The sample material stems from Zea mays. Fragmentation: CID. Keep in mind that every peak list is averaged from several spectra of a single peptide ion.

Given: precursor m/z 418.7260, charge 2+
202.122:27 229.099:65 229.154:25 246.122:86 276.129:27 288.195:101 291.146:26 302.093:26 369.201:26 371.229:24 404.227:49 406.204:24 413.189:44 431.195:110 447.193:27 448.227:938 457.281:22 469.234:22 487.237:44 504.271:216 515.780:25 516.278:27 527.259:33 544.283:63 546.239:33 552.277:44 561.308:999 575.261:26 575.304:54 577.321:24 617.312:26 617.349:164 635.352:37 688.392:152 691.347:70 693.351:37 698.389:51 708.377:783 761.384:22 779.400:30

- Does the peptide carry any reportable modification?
  Yes, it carries carbamidomethylation on C5.

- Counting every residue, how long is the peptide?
  The peptide is 7 residues long.

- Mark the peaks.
  y2 = 288.20, y3 = 448.23, y4 = 561.31, y5 = 708.38, y6 = 779.40, b3 = 276.13, y3-17 = 431.20, y4-17 = 544.28, y5-17 = 691.35

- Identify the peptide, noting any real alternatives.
  GAFLC[Carbamidomethyl]LR (0.99)